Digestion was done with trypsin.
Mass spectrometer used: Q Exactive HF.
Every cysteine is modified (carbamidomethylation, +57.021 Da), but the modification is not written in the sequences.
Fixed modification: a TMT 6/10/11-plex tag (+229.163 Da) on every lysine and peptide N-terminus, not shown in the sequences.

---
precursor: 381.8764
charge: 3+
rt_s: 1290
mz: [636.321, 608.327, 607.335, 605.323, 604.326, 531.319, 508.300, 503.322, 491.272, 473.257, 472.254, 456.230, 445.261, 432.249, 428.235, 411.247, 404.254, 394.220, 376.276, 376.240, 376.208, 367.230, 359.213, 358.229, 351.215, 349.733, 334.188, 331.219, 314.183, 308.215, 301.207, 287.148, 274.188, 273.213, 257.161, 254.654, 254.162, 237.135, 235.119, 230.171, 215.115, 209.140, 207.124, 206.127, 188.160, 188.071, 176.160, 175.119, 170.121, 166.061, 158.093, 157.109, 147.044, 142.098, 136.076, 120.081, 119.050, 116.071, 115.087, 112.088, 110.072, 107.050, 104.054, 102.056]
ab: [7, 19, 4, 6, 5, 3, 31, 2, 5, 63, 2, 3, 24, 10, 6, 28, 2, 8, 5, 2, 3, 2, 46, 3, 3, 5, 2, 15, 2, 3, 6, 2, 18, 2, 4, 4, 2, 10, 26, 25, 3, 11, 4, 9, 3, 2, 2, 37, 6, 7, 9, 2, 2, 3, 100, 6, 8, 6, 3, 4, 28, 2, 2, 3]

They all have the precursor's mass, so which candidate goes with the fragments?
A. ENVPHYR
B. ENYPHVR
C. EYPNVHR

B; ENYPHVR.

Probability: 0.99
Annotation: 102.056: imm E | 110.072: imm H | 112.088: imm R-NH3 | 136.076: imm Y | 157.109: y1-H2O | 158.093: y1-NH3 | 175.119: y1 | 206.127: y3++ | 207.124: int(PH-CO) | 209.140: int(HV-CO) | 230.171: intact tag | 235.119: int(PH) | 237.135: int(HV) | 254.654: y4++ | 257.161: y2-NH3 | 274.188: y2 | 331.219: a1 | 334.188: int(PHV) | 359.213: b1 | 394.220: y3-NH3 | 411.247: y3 | 445.261: a2 | 456.230: b2-NH3 | 473.257: b2 | 491.272: y4-NH3 | 508.300: y4 | 608.327: a3 | 636.321: b3